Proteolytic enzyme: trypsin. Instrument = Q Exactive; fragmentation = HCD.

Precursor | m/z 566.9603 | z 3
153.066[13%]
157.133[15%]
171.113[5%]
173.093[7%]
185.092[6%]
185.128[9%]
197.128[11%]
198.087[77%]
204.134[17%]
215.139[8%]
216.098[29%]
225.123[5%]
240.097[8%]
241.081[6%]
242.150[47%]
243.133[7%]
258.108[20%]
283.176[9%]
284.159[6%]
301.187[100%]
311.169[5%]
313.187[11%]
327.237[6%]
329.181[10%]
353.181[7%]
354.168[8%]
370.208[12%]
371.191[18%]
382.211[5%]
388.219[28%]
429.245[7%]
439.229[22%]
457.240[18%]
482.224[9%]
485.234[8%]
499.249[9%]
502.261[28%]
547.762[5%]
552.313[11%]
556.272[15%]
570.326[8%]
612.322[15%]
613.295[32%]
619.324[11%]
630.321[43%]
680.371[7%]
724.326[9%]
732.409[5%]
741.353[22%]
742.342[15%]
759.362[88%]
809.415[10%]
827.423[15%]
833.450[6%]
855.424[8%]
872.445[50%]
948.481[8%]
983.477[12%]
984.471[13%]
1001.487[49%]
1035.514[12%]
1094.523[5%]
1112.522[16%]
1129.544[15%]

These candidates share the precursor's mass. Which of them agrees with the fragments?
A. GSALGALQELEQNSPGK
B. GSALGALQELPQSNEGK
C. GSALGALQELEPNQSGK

Choose A, GSALGALQELEQNSPGK. Match counts for b and y ions: 14 for A, 10 for B and 11 for C.

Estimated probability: 99%
Annotation: {"internal AL-CO": 157.133, "internal LG": 171.113, "internal SP": 185.092, "internal AL": 185.128, "b3-H2O": 198.087, "y2": 204.134, "internal EL-CO": 215.139, "b3": 216.098, "internal EL-H2O": 225.123, "internal QE-H2O": 240.097, "internal LQ": 242.150, "internal EL": 243.133, "internal QE": 258.108, "y3-H2O": 283.176, "y3-NH3": 284.159, "y3": 301.187, "b4-H2O": 311.169, "internal ALQ": 313.187, "b4": 329.181, "y4-H2O": 370.208, "y4-NH3": 371.191, "y4": 388.219, "a6": 429.245, "b6-H2O": 439.229, "b6": 457.240, "y5-NH3": 485.234, "y5": 502.261, "b7-H2O": 552.313, "y10-H2O^2": 556.272, "b7": 570.326, "y6-NH3": 613.295, "y6": 630.321, "b8-H2O": 680.371, "y7-H2O": 741.353, "y7-NH3": 742.342, "y7": 759.362, "b9-H2O": 809.415, "b9": 827.423, "y8-NH3": 855.424, "y8": 872.445, "y9-H2O": 983.477, "y9-NH3": 984.471, "y9": 1001.487, "y10-NH3": 1112.522, "y10": 1129.544}